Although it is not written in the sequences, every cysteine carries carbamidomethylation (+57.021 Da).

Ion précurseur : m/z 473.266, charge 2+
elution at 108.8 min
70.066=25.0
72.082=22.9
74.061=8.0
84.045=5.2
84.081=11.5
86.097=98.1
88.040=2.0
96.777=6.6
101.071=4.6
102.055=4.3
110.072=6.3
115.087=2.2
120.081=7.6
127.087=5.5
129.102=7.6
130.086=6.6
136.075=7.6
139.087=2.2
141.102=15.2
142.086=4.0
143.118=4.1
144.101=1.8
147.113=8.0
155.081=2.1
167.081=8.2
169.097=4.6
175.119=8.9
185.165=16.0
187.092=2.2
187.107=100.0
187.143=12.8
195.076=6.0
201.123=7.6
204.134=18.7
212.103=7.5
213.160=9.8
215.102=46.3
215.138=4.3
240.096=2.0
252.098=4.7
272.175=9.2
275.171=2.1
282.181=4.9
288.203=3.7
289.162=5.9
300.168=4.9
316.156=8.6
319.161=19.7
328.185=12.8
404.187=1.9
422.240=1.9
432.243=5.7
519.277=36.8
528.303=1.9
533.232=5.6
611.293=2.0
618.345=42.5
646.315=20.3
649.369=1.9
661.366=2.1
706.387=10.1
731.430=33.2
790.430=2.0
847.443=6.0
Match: DVIVSIDGK
Match probability: 0.99
Other contenders: nothing close
Modified residues: none
Explained intensity: 65%
Bond coverage: 7 of 8
Precursor neutral mass: 944.517 Da
Order not shown by the fragments: D1-V2
Assignments: [(72.082, "imm. V"), (84.081, "imm. K-17"), (86.097, "imm. L/I"), (88.040, "a1"), (129.102, "y1-18"), (130.086, "y1-17"), (147.113, "y1"), (185.165, "internal VI-28"), (187.107, "a2"), (201.123, "internal SI"), (204.134, "y2"), (213.160, "internal VI"), (215.102, "b2"), (319.161, "y3"), (328.185, "b3"), (432.243, "y4"), (519.277, "y5"), (618.345, "y6"), (731.430, "y7")]

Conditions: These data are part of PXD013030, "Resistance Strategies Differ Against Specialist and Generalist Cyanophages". The sample: organism: Synechococcus; treatment: cyanophage infection. Enzyme: trypsin. Instrument: Q Exactive; fragmentation: HCD.